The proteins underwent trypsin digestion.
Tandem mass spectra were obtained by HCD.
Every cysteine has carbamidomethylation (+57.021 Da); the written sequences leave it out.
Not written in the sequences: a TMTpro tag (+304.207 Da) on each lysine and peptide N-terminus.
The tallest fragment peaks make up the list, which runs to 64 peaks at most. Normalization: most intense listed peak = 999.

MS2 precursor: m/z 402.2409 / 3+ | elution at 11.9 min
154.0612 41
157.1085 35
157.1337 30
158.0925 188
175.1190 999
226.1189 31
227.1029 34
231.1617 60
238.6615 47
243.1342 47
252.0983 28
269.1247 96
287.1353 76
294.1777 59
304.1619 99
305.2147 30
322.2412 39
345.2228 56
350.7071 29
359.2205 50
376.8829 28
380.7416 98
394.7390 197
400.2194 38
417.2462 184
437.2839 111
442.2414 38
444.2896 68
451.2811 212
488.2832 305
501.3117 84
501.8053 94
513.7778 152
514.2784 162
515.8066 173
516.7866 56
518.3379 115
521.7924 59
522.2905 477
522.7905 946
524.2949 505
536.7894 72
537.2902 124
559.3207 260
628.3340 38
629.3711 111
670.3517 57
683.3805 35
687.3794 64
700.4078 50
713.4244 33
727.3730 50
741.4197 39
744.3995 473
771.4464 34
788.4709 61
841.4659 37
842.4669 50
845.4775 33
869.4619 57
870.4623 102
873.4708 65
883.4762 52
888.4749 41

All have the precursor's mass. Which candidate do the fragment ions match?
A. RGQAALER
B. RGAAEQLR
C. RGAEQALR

A.

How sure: 99%
Fragment annotation:
- y1, 175.1190
- y2, 304.1619
- y3, 417.2462
- y4, 488.2832
- y5, 559.3207
- y6, 687.3794
- y7, 744.3995
- b1²⁺, 231.1617
- b2, 518.3379
- b4²⁺, 359.2205
- b5, 788.4709
- b5²⁺, 394.7390
- b6²⁺, 451.2811
- b7²⁺, 515.8066
- y1-H2O, 157.1085
- y1-NH3, 158.0925
- y2-NH3, 287.1353
- y3-NH3, 400.2194
- y6-NH3, 670.3517
- y7-NH3, 727.3730
- b2-NH3, 501.3117
- b3-NH3, 629.3711
- b4-NH3, 700.4078
- b4-NH3²⁺, 350.7071
- b5-NH3, 771.4464
- int(LE), 243.1342
- cleaved tag, 305.2147